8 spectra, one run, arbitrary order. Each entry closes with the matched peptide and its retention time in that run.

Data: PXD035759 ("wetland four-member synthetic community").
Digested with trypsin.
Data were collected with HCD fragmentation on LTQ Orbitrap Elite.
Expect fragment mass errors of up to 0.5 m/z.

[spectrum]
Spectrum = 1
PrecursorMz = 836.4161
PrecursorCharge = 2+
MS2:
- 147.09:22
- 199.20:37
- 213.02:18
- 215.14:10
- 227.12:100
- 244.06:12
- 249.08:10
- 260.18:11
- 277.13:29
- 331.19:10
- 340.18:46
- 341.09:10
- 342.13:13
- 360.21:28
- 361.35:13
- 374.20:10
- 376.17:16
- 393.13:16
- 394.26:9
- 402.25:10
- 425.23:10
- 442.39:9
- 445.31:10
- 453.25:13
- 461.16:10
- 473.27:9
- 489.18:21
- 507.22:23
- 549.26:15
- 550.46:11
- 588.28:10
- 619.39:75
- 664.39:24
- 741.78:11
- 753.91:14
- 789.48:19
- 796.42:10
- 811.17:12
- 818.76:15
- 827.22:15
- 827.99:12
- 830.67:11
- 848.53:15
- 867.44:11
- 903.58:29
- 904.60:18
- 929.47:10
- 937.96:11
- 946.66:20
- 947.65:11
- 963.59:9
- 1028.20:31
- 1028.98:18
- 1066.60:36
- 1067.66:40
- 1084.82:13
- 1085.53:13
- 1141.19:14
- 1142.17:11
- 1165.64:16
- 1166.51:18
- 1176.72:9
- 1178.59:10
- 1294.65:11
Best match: ETFEVYNGLPEFVK (0.99)
Explained peaks: 147.09 = y1; 213.02 = b2-H2O; 360.21 = b3-H2O; 393.13 = y3; 489.18 = b4-H2O; 507.22 = b4; 588.28 = b5-H2O; 619.39 = y5; 789.48 = y7; 903.58 = y8; 904.60 = y8 isotope; 1066.60 = y9; 1165.64 = y10; 1294.65 = y11
Elution time: 49.9 minutes

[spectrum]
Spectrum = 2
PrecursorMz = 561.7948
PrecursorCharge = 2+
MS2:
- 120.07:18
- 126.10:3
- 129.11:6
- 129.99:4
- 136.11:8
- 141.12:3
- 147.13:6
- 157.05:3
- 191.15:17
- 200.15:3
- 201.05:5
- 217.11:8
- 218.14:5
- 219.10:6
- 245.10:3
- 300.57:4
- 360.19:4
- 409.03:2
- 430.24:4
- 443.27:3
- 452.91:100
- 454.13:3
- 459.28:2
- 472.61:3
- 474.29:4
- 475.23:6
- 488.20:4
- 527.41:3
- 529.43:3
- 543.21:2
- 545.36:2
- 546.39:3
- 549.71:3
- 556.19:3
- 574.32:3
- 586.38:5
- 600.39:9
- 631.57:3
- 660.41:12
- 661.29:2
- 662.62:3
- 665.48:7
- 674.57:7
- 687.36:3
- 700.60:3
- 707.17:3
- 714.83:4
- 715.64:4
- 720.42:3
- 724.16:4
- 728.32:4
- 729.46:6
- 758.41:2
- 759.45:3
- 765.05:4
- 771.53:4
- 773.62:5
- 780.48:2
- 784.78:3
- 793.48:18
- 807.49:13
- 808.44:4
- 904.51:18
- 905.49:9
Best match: FAPFDDVLAK (0.99)
Explained peaks: 129.11 = y1-H2O; 147.13 = y1; 191.15 = a2; 200.15 = y2-H2O; 218.14 = y2; 219.10 = b2; 430.24 = y4; 452.91 = y8 2+; 527.41 = y5-H2O; 545.36 = y5; 660.41 = y6; 661.29 = y6 isotope; 807.49 = y7; 808.44 = y7 isotope; 904.51 = y8; 905.49 = b8
Elution time: 43.3 minutes

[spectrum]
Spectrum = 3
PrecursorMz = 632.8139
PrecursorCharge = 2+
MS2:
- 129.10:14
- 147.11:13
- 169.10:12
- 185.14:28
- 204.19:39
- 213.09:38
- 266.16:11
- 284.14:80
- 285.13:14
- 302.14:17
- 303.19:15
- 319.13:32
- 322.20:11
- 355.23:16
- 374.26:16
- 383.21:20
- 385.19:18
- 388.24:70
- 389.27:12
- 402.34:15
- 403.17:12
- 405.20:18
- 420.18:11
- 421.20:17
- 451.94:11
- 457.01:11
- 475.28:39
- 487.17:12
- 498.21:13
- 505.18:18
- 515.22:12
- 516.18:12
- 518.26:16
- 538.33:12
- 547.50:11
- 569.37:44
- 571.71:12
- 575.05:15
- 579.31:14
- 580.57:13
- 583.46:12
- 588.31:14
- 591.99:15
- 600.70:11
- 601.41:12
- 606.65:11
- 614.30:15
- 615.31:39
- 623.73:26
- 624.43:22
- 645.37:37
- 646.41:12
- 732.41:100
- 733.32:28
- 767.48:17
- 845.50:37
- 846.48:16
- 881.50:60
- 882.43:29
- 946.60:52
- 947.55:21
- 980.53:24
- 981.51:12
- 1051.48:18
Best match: NGM[Oxidation]TLSGLSPSGK (0.99)
Explained peaks: 129.10 = y1-H2O; 147.11 = y1; 204.19 = y2; 302.14 = b3-NH3; 319.13 = b3; 388.24 = y4; 389.27 = y4 isotope; 420.18 = b4; 475.28 = y5; 505.18 = a5; 515.22 = b5-H2O; 516.18 = b5-NH3; 547.50 = y11 2+; 588.31 = y6; 623.73 = parent-H2O 2+; 645.37 = y7; 646.41 = y7 isotope; 732.41 = y8; 733.32 = y8 isotope; 845.50 = y9; 846.48 = y9 isotope; 946.60 = y10; 947.55 = y10 isotope
Elution time: 19.3 minutes

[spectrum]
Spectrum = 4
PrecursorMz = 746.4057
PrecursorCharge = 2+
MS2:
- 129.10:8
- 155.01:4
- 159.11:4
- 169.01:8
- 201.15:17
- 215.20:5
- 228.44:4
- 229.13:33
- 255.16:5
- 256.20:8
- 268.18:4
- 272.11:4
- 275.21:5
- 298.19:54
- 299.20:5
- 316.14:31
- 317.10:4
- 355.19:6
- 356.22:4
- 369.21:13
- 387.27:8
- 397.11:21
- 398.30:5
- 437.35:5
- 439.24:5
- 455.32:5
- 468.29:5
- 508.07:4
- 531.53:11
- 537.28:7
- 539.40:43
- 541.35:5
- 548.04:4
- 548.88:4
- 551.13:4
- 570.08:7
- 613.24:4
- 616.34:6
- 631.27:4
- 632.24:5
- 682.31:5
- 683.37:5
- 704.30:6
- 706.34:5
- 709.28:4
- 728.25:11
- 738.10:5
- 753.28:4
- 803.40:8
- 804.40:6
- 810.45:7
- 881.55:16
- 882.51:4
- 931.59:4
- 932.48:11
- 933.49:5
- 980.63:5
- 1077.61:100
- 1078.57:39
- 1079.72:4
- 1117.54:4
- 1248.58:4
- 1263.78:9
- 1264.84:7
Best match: VESVPVASADYVKK (0.99)
Explained peaks: 129.10 = y1-H2O; 201.15 = a2; 229.13 = b2; 275.21 = y2; 298.19 = b3-H2O; 316.14 = b3; 387.27 = a4; 397.11 = b4-H2O or y7-H2O 2+; 537.28 = y4; 539.40 = y10 2+; 682.31 = b7; 706.34 = y6-NH3; 810.45 = y7; 881.55 = y8; 882.51 = y8 isotope; 980.63 = y9; 1077.61 = y10; 1078.57 = y10 isotope; 1263.78 = y12; 1264.84 = y12 isotope
Elution time: 20.4 minutes

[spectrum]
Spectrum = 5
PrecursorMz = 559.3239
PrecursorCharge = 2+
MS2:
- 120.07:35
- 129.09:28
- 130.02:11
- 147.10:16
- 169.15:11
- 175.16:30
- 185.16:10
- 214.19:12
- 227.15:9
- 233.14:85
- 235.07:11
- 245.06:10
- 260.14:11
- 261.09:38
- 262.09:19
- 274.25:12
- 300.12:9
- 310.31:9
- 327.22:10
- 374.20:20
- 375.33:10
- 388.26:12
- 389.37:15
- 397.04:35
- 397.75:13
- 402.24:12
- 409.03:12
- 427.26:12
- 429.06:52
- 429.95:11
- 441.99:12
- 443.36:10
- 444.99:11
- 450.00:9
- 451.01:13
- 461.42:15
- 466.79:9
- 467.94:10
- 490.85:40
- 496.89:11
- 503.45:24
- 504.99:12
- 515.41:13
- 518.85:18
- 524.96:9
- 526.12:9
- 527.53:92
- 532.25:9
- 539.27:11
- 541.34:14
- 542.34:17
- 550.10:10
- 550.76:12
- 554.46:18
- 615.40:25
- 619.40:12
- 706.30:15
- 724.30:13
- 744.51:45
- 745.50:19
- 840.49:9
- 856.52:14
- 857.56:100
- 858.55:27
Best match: M[Oxidation]ILENVKVR (0.99)
Explained peaks: 120.07 = a1; 175.16 = y1; 233.14 = a2; 261.09 = b2; 274.25 = y2; 374.20 = b3; 402.24 = y3; 615.40 = y5; 744.51 = y6; 745.50 = y6 isotope; 840.49 = y7-NH3; 857.56 = y7; 858.55 = y7 isotope
Elution time: 18.9 minutes

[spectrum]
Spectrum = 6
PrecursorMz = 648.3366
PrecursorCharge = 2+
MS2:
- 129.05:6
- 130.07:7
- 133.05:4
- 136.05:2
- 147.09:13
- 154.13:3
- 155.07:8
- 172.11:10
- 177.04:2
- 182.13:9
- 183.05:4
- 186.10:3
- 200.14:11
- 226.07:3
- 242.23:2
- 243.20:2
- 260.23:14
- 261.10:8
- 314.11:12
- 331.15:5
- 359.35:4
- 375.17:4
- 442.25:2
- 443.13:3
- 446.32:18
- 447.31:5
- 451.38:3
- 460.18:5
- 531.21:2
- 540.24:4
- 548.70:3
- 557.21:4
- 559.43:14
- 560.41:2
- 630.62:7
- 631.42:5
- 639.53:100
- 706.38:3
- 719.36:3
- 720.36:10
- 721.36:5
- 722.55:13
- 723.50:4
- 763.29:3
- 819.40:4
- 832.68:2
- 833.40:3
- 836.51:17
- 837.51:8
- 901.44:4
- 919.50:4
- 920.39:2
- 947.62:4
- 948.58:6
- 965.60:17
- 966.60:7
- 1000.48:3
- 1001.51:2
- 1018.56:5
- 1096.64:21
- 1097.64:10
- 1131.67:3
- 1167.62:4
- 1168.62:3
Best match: QAMENYLSVIK (0.99)
Explained peaks: 129.05 = y1-H2O; 130.07 = y1-NH3; 136.05 = Y immonium; 147.09 = y1; 172.11 = a2; 182.13 = b2-H2O; 200.14 = b2; 242.23 = y2-H2O; 243.20 = y2-NH3; 260.23 = y2; 314.11 = b3-NH3; 331.15 = b3; 359.35 = y3; 442.25 = b4-H2O; 443.13 = b4-NH3; 446.32 = y4; 447.31 = y4 isotope; 460.18 = b4; 557.21 = b5-NH3; 559.43 = y5; 560.41 = y5 isotope; 639.53 = parent-H2O 2+; 719.36 = b6-H2O; 720.36 = b6-NH3; 721.36 = b6-NH3 isotope; 722.55 = y6; 723.50 = y6 isotope; 819.40 = y7-NH3; 833.40 = b7-NH3; 836.51 = y7; 837.51 = y7 isotope; 919.50 = b8-H2O; 947.62 = y8-H2O; 948.58 = y8-NH3; 965.60 = y8; 966.60 = y8 isotope; 1018.56 = b9-H2O; 1096.64 = y9; 1097.64 = y9 isotope; 1131.67 = b10-H2O; 1167.62 = y10; 1168.62 = y10 isotope
Elution time: 39.8 minutes

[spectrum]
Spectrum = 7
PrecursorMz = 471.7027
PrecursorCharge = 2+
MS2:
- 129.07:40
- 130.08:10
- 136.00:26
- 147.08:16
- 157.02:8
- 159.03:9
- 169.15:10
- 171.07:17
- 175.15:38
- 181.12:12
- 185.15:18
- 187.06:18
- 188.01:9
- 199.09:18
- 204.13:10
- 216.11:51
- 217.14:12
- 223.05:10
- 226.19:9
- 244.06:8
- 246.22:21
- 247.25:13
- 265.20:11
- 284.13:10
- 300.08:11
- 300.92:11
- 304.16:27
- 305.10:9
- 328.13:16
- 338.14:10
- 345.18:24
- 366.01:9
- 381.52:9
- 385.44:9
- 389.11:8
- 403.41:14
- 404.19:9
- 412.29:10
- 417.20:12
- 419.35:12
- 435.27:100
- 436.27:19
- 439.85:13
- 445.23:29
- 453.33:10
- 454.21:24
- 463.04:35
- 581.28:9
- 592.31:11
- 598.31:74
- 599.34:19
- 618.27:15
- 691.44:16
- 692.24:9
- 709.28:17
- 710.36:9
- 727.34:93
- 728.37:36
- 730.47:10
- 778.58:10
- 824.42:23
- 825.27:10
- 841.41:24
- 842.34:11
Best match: TNEYMER (0.99)
Explained peaks: 136.00 = Y immonium; 175.15 = y1; 199.09 = b2-NH3; 216.11 = b2; 304.16 = y2; 328.13 = b3-NH3; 345.18 = b3; 417.20 = y3-H2O; 435.27 = y3; 436.27 = y3 isotope; 463.04 = parent-H2O 2+; 581.28 = y4-NH3; 598.31 = y4; 599.34 = y4 isotope; 727.34 = y5; 728.37 = y5 isotope; 841.41 = y6; 842.34 = y6 isotope
Elution time: 11.3 minutes

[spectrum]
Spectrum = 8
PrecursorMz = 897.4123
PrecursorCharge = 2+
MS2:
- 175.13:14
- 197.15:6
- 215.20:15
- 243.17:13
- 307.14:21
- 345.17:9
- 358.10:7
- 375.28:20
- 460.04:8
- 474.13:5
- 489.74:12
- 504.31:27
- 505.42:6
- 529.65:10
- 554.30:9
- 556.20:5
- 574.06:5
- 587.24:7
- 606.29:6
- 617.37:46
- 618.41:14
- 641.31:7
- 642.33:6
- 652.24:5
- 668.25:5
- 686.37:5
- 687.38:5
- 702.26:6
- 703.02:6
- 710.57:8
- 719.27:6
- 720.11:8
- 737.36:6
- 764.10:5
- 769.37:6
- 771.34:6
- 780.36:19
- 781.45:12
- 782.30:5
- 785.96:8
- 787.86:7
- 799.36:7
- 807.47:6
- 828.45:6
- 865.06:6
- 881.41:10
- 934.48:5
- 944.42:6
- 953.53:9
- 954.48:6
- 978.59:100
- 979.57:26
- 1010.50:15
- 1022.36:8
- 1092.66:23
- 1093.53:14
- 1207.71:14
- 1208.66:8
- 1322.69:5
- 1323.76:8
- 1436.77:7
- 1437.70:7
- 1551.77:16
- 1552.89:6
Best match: IEDNDDNPTYIETVR (0.99)
Explained peaks: 175.13 = y1; 215.20 = a2; 243.17 = b2; 358.10 = b3; 375.28 = y3; 489.74 = y8 2+; 504.31 = y4; 505.42 = y4 isotope; 587.24 = b5; 617.37 = y5; 618.41 = y5 isotope; 702.26 = b6; 780.36 = y6; 781.45 = y6 isotope; 799.36 = b7-NH3; 881.41 = y7; 978.59 = y8; 979.57 = y8 isotope; 1092.66 = y9; 1093.53 = y9 isotope; 1207.71 = y10; 1208.66 = y10 isotope; 1322.69 = y11; 1436.77 = y12; 1437.70 = y12 isotope; 1551.77 = y13; 1552.89 = y13 isotope
Elution time: 28.7 minutes